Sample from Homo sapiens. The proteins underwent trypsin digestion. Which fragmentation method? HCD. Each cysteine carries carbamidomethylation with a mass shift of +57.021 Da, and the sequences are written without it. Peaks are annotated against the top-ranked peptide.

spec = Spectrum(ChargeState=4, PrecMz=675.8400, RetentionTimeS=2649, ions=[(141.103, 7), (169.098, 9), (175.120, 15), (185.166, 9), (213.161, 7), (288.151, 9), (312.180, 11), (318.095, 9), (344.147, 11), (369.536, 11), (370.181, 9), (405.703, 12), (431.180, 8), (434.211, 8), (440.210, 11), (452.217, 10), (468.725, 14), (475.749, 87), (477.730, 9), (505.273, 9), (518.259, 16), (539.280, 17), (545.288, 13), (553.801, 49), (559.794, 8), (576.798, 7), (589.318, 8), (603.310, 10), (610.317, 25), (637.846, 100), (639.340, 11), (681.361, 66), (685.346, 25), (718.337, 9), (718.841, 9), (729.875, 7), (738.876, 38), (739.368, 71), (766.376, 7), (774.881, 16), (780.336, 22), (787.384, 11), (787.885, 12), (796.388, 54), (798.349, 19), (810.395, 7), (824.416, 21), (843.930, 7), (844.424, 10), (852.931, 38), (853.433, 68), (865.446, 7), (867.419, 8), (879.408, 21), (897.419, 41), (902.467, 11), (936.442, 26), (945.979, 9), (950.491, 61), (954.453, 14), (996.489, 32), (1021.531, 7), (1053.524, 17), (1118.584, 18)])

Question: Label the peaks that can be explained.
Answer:
| m/z | ion |
|---|---|
| 175.120 | y1 |
| 312.180 | y2 |
| 685.346 | y5 |
| 853.433 | y7 |
| 950.491 | y8 |
| 475.749 | y8^2 |
| 1021.531 | y9 |
| 1118.584 | y10 |
| 559.794 | y10^2 |
| 603.310 | y11^2 |
| 718.337 | y13^2 |
| 774.881 | y14^2 |
| 824.416 | y15^2 |
| 945.979 | y18^2 |
| 288.151 | b2 |
| 539.280 | b5 |
| 610.317 | b6 |
| 739.368 | b7 |
| 370.181 | b7^2 |
| 810.395 | b8 |
| 405.703 | b8^2 |
| 867.419 | b9 |
| 434.211 | b9^2 |
| 954.453 | b10 |
| 477.730 | b10^2 |
| 1053.524 | b11 |
| 576.798 | b12^2 |
| 936.442 | b10-H2O |
| 468.725 | b10-H2O^2 |
| 518.259 | b11-H2O^2 |
| 141.103 | int. PA-CO |
| 169.098 | int. PA |
| 185.166 | int. VL-CO |
| 213.161 | int. VL |
| 318.095 | int. DDS |
| 344.147 | int. LDD |
| 431.180 | int. LDDS |
| 452.217 | int. PPGAE |
| 718.841 | y13^2 iso1 |

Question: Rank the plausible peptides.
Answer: RMPPGAEAGSVVLDDSPAPPAPFEHR 0.99

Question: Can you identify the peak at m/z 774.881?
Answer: It is y14^2 at m/z 774.881: the last 14 residues (LDDSPAPPAPFEHR), charge 2+.